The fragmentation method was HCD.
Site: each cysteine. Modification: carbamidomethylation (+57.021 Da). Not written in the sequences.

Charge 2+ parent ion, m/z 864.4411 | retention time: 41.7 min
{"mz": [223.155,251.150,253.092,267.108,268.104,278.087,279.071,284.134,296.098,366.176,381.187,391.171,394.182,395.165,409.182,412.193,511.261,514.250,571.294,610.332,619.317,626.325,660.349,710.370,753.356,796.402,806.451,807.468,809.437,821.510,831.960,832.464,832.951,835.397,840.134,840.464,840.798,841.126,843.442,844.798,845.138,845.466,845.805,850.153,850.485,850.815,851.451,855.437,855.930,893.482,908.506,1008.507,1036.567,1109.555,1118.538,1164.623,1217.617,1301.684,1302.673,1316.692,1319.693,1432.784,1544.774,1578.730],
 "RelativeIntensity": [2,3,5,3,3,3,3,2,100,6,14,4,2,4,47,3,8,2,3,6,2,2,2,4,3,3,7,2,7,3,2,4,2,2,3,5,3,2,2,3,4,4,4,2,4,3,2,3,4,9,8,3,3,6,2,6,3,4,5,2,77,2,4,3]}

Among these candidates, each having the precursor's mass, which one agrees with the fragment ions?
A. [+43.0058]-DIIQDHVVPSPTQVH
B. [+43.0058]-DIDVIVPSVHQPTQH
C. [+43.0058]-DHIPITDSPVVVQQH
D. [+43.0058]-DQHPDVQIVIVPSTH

[+43.0058]-DHIPITDSPVVVQQH, choice C.

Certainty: 99%
Marked peaks:
m/z 284.134: y2
m/z 412.193: y3
m/z 511.261: y4
m/z 610.332: y5
m/z 806.451: y7
m/z 893.482: y8
m/z 1008.507: y9
m/z 1109.555: y10
m/z 1319.693: y12
m/z 660.349: y12^2
m/z 1432.784: y13
m/z 296.098: b2
m/z 409.182: b3
m/z 619.317: b5
m/z 835.397: b7
m/z 1118.538: b10
m/z 1217.617: b11
m/z 1316.692: b12
m/z 267.108: y2-NH3
m/z 394.182: y3-H2O
m/z 395.165: y3-NH3
m/z 1301.684: y12-H2O
m/z 1302.673: y12-NH3
m/z 278.087: b2-H2O
m/z 391.171: b3-H2O
m/z 268.104: a2
m/z 381.187: a3
m/z 855.437: p-H2O^2
m/z 855.930: p-NH3^2
m/z 223.155: int HI-CO
m/z 251.150: int HI
m/z 514.250: int PITDS